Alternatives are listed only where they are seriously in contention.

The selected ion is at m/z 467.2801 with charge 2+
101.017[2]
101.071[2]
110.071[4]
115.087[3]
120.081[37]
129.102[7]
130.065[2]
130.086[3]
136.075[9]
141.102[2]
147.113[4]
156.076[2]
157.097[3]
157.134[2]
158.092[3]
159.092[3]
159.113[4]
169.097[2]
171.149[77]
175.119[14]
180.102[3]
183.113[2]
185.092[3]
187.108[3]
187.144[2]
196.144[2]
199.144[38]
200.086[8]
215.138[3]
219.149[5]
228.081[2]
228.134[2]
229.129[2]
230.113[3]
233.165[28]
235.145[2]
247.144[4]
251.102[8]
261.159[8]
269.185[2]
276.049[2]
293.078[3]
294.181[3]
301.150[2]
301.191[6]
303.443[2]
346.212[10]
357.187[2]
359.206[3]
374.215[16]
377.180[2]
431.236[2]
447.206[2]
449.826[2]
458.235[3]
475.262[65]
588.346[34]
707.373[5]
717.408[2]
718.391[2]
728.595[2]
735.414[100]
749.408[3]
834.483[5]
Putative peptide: VVFITGAAR
Certainty: 99%
Could also be: none
Calculated mass: 932.5444 Da
Precursor mass error: +1.4 ppm
Backbone bonds with an ion: 6 of 8
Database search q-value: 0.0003
Protein match: Probable oxidoreductase (Rv2129c, O33263)
Protein's organism: Mycobacterium tuberculosis
Precursor neutral mass: 932.546 Da
Order not shown by the fragments: G6-A8
Fragment ions: 120.081 -> imm F, 158.092 -> y1-NH3, 171.149 -> a2, 175.119 -> y1, 187.144 -> IT-CO internal, 199.144 -> b2, 215.138 -> IT internal, 219.149 -> VF-CO internal, 229.129 -> y2-NH3, 230.113 -> TGA internal, 233.165 -> FI-CO internal, 247.144 -> VF internal, 261.159 -> FI internal, 301.150 -> TGAA internal, 346.212 -> b3, 357.187 -> y4-NH3, 359.206 -> y7-H2O++, 374.215 -> y4, 458.235 -> y5-NH3, 475.262 -> y5, 588.346 -> y6, 717.408 -> y7-H2O, 718.391 -> y7-NH3, 735.414 -> y7, 834.483 -> y8

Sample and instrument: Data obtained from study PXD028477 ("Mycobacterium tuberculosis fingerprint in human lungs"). The study covers Homo sapiens and Mycobacterium tuberculosis H37Rv. Proteins were cut into peptides with trypsin. Data acquired on Q Exactive HF-X.